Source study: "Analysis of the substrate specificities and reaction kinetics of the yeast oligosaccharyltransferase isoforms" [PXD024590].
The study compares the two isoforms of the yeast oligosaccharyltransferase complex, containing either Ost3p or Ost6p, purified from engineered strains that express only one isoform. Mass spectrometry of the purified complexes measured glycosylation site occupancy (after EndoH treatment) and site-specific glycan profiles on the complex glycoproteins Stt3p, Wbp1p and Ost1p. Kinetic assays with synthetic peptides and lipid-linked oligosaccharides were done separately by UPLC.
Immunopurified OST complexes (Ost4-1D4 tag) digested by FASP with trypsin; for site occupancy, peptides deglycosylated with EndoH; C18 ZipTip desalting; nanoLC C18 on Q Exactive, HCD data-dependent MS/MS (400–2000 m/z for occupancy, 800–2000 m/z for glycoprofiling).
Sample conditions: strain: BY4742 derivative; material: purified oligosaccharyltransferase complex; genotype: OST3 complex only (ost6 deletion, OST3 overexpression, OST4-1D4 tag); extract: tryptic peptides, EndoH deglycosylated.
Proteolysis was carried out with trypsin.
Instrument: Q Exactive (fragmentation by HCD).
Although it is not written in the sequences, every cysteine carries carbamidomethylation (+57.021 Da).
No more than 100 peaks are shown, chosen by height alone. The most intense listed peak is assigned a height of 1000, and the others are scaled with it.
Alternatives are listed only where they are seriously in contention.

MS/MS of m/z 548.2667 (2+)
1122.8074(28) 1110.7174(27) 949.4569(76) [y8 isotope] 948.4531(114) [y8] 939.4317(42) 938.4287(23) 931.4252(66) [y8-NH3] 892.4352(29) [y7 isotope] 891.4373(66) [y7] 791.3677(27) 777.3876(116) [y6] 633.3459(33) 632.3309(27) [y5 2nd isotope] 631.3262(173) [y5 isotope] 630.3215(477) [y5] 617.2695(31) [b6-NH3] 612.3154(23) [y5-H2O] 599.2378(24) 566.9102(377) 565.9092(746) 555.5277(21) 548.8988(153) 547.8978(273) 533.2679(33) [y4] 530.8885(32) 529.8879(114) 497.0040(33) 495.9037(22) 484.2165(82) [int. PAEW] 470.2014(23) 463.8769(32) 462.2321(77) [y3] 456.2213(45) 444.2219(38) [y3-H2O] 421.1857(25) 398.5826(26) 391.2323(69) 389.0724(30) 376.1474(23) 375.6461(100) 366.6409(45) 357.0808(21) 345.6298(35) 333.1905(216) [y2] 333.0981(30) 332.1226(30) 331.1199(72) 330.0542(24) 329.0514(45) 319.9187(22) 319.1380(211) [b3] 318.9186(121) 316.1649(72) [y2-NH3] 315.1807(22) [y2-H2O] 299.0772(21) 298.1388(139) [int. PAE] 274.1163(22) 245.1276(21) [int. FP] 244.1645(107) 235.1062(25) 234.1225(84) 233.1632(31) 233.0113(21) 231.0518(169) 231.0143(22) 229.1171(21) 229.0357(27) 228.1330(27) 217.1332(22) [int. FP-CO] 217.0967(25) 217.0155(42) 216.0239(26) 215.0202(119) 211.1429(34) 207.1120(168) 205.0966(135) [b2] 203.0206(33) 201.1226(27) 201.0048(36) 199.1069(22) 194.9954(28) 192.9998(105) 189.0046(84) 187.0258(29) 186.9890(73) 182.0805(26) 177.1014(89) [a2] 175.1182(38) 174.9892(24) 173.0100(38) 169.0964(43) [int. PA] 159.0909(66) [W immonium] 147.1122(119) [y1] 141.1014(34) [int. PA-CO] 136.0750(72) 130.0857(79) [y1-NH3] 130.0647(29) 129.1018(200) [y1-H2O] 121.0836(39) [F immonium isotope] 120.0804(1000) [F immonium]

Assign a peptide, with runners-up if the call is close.
FGNFPAEWK (almost certain, 99%)

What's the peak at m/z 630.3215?
m/z 630.3215 is identified as y5, representing the last 5 residues (PAEWK), charge 1+.

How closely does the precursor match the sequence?
Expected m/z 548.2665; deviation +0.3 ppm.

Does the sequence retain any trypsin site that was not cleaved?
There are none.